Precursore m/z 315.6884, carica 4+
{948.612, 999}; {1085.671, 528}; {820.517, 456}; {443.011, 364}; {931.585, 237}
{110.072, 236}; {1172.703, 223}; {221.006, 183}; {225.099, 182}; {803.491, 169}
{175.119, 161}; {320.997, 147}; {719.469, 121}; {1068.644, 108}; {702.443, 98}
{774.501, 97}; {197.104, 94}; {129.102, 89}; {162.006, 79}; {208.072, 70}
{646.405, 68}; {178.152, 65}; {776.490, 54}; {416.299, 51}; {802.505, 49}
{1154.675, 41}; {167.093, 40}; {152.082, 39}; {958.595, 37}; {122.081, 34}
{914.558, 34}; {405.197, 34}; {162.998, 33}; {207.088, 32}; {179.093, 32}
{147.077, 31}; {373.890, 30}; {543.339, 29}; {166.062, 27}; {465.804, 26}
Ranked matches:
  SSHKTFRIKR | 0.99
Modified residues: none | Formula: C55H94N20O14 | Theoretical neutral mass: 1258.7258 Da | Mass error: -1.1 ppm | Share of listed intensity explained: 71% | Bond coverage: 7 of 9 | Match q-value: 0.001 | Source protein: Large ribosomal subunit protein eL39 (RPL39, P62891) | Species: Homo sapiens
Marked peaks:
y1: 175.12
y3: 416.30
y5: 719.47
y6: 820.52
y7: 948.61
y8: 1085.67
y8^2+: 543.34
y9: 1172.70
y5-NH3: 702.44
y6-H2O: 802.51
y6-NH3: 803.49
y7-NH3: 931.59
y7-H2O^2+: 465.80
y8-NH3: 1068.64
a2: 147.08
SH-CO internal: 197.10
SH-H2O internal: 207.09
SH internal: 225.10
imm. H: 110.07

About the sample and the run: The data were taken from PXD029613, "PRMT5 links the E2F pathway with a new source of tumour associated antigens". Sample source (organism): Homo sapiens. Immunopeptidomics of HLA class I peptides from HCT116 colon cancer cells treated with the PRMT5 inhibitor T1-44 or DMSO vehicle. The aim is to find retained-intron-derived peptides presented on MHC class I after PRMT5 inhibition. Sample details: strain: HCT116; material: colon cancer cells. Protease treatment was omitted before the peptides were measured. Analysis was carried out on Orbitrap Fusion Lumos.